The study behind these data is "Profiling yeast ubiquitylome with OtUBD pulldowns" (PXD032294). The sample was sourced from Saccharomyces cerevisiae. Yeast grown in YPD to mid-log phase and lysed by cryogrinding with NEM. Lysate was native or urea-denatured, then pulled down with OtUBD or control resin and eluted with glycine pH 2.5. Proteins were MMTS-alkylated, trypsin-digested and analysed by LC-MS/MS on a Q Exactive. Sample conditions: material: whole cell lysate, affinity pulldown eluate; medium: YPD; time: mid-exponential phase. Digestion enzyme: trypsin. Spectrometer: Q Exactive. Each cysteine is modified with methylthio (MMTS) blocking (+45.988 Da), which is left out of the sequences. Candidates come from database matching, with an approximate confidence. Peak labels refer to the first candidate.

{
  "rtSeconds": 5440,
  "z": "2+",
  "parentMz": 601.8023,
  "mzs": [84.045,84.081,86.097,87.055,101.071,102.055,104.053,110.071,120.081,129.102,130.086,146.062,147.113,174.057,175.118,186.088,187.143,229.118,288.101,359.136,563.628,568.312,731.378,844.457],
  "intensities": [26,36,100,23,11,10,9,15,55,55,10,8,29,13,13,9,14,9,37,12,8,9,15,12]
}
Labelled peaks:
- y1 +K, 147.11
- y5, 568.31
- y6 +Y, 731.38
- y7 +L, 844.46
- b1 +[+42.0106]-M, 174.06
- b2 +N, 288.10
- b3 +A, 359.14
- y1-H2O, 129.10
- y1-NH3, 130.09
- a1, 146.06
- int. NA, 186.09
- K-NH3 immonium, 84.08
- L/I immonium, 86.10
- N immonium, 87.06
- M immonium, 104.05
- H immonium, 110.07
Peptide call: [+42.0106]-MNALYNHAVK
Chance of being right: 99%
Mods: acetylation on the N-terminus
Backbone bonds with an ion: 6 of 9
From protein: Protein transport protein BOS1 (BOS1, P25385)
Residues: 1-10
Taxon: Saccharomyces cerevisiae
Order not fixed by the main ion series: N6-V9